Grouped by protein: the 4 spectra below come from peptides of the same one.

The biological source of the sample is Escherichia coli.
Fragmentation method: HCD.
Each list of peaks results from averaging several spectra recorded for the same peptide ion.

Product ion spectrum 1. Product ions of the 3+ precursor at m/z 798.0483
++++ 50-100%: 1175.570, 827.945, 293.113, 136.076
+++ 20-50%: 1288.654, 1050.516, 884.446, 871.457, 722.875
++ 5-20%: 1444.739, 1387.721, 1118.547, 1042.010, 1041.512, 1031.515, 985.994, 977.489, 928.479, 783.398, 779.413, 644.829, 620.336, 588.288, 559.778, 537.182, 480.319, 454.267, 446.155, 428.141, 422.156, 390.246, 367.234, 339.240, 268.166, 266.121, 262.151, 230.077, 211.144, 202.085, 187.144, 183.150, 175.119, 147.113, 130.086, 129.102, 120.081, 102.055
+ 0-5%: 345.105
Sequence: YEEDNSPLGVIGSFTYTEKSR (confidence 0.99)
Explained peaks:
136.076  imm(Y)
1175.570  y10
827.945  y15²⁺
293.113  b2
1288.654  y11
1050.516  y19²⁺
884.446  y7
722.875  y13²⁺
871.457  y16²⁺
644.829  y11²⁺
367.234  int. PLGV
120.081  imm(F)
783.398  y6
1118.547  y9
588.288  y10²⁺
1042.010  y19-NH3²⁺
620.336  y5
1444.739  y13
985.994  y18²⁺
1031.515  y8
928.479  y17²⁺
175.119  y1
202.085  int. NS
268.166  int. PLG
1041.512  y19-H2O²⁺
422.156  b3
779.413  y14²⁺
390.246  y3
183.150  int. PL-CO
537.182  b4
480.319  int. PLGVI
446.155  int. EDNS
102.055  imm(E)
262.151  y2
211.144  int. PL
977.489  y18-NH3²⁺
559.778  y9²⁺
230.077  int. DN
1387.721  y12

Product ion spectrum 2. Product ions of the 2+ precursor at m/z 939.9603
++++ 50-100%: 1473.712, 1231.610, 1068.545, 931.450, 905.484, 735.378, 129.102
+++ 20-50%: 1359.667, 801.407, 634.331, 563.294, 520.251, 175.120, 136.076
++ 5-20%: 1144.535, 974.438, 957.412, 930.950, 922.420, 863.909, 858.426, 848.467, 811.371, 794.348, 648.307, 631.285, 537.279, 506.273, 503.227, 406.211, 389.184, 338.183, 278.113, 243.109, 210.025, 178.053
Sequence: YNKNQYYGITAGPAYR (confidence 0.99)
Explained peaks:
1068.545  y10
905.484  y9
735.378  y7
1231.610  y11
1473.712  y13
931.450  precursor-NH3²⁺
1359.667  y12
563.294  y5
801.407  y14²⁺
136.076  imm(Y)
520.251  b4
634.331  y6
175.120  y1
278.113  b2
811.371  b6
503.227  b4-NH3
648.307  b5
506.273  y4
858.426  y15²⁺
631.285  b5-NH3
848.467  y8
389.184  b3-NH3
1144.535  b9
406.211  b3
974.438  b7
794.348  b6-NH3
930.950  precursor-H2O²⁺
957.412  b7-NH3
338.183  y2
243.109  int. NQ

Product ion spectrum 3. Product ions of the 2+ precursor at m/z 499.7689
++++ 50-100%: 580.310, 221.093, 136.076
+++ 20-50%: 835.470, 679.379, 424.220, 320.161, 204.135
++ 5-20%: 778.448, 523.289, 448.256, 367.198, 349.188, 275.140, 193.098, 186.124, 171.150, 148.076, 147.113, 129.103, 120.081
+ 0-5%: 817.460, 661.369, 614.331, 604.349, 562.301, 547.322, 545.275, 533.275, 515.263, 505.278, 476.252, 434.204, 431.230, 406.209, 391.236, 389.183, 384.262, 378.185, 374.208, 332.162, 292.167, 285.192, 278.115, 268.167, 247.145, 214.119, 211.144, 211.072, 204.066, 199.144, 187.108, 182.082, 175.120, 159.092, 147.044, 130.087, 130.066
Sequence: YGVVGVGYGK (confidence 0.99)
Explained peaks:
136.076  imm(Y)
221.093  b2
580.310  y6
679.379  y7
424.220  y4
204.135  y2
835.470  y9
320.161  b3
367.198  y3
193.098  a2
129.103  y1-H2O
523.289  y5
349.188  y3-H2O
171.150  int. VV-CO
778.448  y8
448.256  a5
147.113  y1
186.124  y2-H2O
214.119  int. GVG
476.252  b5
130.087  y1-NH3
406.209  y4-H2O
199.144  int. VV
292.167  a3
278.115  int. GYG
187.108  y2-NH3
614.331  b7-H2O

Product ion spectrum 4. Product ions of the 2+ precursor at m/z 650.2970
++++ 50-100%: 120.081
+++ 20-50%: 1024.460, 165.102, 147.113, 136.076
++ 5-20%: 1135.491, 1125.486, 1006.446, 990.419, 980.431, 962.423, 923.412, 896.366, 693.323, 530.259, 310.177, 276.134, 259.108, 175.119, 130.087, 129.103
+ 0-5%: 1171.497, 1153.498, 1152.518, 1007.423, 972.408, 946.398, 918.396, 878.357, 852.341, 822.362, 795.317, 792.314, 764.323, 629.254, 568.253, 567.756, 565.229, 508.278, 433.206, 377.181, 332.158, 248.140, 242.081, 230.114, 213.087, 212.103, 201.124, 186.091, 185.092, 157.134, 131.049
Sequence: FQTTEYPTYK plus a sodium ion in place of a proton (+21.982 Da), site not determined (confidence 0.99)
Explained peaks:
120.081  imm(F)
1024.460  y8
136.076  imm(Y)
147.113  y1
276.134  b2
129.103  y1-H2O
130.087  y1-NH3
259.108  b2-NH3
923.412  y7
962.423  a8
310.177  y2
990.419  b8
1006.446  y8-H2O
1152.518  y9
629.254  b5
568.253  y9-NH3²⁺
1007.423  y8-NH3
792.314  b6
972.408  b8-H2O
822.362  y6
508.278  y4
567.756  y9-H2O²⁺
764.323  a6
248.140  a2
377.181  b3
230.114  int. QT
212.103  int. QT-H2O

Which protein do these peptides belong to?
Outer membrane protein X (ompX, P0A917).

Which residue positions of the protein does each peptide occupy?
YEEDNSPLGVIGSFTYTEKSR (53-73), YNKNQYYGITAGPAYR (80-95), YGVVGVGYGK (103-112), FQTTEYPTYK (113-122).

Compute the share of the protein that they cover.
They account for 57 of the protein's 171 residues (33%).